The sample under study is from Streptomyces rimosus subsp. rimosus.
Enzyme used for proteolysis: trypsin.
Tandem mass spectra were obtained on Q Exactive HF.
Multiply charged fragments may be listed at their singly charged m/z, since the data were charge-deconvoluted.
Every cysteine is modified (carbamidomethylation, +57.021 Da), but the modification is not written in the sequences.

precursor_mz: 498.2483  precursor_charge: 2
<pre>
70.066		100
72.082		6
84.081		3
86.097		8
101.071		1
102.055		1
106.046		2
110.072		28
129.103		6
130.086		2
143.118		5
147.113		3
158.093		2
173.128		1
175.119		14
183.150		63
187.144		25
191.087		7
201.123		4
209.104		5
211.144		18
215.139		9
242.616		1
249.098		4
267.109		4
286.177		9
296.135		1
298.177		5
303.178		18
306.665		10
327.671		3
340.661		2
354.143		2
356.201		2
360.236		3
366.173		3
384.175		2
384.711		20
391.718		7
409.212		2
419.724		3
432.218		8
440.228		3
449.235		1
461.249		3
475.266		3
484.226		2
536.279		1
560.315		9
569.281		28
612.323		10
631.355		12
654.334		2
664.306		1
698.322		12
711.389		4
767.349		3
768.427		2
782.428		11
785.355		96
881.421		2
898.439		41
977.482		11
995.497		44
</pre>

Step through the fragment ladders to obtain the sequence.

The precursor, m/z 498.2483 with charge state 2+, has neutral mass 994.482 Da.

y ladder (C-terminus first), start = water + proton (19.018):
y1 175.119: +156.101 = R
y2 303.178: +128.059 = Q
y3 432.218: +129.040 = E
y4 569.281: +137.063 = H
y5 698.322: +129.041 = E
y6 785.355: +87.033 = S
y7 898.439: +113.084 = L/I
Subtracting the last y ion from MH+: 97.05 = P

b ladder from the N-terminus, baseline proton = 1.007:
b2 211.144: +210.137 = maybe L/I + P; order not shown
b3 298.177: +87.033 = S

Calculated mass 994.483 Da; matched peptide PLSEHEQR. The steps do not tell L from I, so the letters chosen there are not shown by the ladders.

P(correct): 99%
Peak annotations: 70.066 (imm(P)) | 86.097 (imm(L/I)) | 101.071 (imm(Q)) | 102.055 (imm(E)) | 110.072 (imm(H)) | 158.093 (y1-NH3) | 173.128 (internal LS-CO) | 175.119 (y1) | 183.150 (a2) | 201.123 (internal LS) | 211.144 (b2) | 249.098 (internal EH-H2O) | 267.109 (internal EH) | 298.177 (b3) | 303.178 (y2) | 340.661 (y5-H2O²⁺) | 354.143 (internal SEH) | 384.175 (y6-H2O²⁺) | 409.212 (b4-H2O) | 432.218 (y3) | 569.281 (y4) | 698.322 (y5) | 767.349 (y6-H2O) | 785.355 (y6) | 881.421 (y7-NH3) | 898.439 (y7) | 995.497 (precursor)